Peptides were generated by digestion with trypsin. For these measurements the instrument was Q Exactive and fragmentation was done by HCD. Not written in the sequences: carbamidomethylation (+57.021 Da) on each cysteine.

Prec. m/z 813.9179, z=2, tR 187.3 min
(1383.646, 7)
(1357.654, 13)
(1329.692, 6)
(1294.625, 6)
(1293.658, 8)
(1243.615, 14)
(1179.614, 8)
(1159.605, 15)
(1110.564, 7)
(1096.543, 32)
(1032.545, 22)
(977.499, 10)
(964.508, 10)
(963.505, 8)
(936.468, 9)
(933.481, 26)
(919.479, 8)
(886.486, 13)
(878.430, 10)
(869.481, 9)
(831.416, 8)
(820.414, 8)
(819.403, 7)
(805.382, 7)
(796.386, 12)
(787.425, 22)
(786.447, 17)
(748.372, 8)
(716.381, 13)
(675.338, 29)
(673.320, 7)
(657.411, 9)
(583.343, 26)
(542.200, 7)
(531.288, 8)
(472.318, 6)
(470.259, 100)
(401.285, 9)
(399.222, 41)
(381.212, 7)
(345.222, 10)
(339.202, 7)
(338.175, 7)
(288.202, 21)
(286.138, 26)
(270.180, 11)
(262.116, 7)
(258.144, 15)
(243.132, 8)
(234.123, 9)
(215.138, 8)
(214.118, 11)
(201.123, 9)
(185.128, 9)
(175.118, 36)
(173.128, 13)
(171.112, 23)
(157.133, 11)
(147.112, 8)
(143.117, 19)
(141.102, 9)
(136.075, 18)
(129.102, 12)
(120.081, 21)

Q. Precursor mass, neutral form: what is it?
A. The neutral mass is 1625.821 Da, from (m/z − 1.00728) × 2.

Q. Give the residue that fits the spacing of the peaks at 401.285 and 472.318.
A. The gap is 71.033, which matches alanine (A), residue mass 71.037.

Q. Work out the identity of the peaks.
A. 175.118 = y1, 1096.543 = y9, 933.481 = y8, 171.112 = b2, 1032.545 = y9-CH4SO, 120.081 = immonium F, 288.202 = y2, 143.117 = a2, 136.075 = immonium Y, 786.447 = y7, 1243.615 = y10, 1357.654 = y11, 270.180 = b3, 657.411 = y6, 869.481 = y8-CH4SO, 401.285 = y3, 1179.614 = y10-CH4SO, 1293.658 = y11-CH4SO, 531.288 = b5, 472.318 = y4

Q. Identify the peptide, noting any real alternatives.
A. GLVNFYM[Oxidation]ENAAIIR, firm, 99%

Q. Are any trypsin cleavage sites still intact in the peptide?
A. No, none.